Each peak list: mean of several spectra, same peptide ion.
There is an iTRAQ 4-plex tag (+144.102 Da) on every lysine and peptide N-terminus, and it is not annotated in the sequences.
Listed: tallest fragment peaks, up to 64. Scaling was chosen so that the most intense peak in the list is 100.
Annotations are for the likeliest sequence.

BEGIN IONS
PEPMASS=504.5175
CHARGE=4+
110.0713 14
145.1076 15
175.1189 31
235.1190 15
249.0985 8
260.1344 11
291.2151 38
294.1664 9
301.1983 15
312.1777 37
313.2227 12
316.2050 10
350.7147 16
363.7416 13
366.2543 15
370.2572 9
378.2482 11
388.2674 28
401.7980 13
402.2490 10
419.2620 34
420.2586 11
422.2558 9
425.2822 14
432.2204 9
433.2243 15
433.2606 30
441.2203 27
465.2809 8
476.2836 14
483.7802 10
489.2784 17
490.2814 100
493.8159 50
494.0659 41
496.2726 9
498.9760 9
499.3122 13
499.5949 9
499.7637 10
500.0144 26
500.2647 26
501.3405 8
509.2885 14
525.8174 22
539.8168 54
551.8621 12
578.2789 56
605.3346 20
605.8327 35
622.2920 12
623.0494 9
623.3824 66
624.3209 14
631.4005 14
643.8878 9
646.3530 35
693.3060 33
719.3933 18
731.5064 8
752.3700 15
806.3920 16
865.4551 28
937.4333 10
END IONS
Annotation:
y1 175.1189
y2 312.1777
y3 441.2203
y4 578.2789
y5 693.3060
y6 806.3920
y7 937.4333
b1 260.1344
b3 631.4005
b3++ 316.2050
b5++ 433.2606
b6++ 490.2814
b7++ 539.8168
b8++ 605.3346
b10++ 719.3933
y2-H2O 294.1664
parent-H2O++++ 500.0144
parent-NH3++++ 500.2647
internal PH 235.1190
internal KP 370.2572
H immonium 110.0713
whole tag 145.1076
Best match: DVKPHNVMIDHEHR
Confidence in the match: very high
Explained intensity: 44%
Backbone bonds with an ion: 11 of 13
Order not shown by the fragments: V2-K3, P4-H5

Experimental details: The material is from Plasmodium falciparum. The fragments were produced by HCD.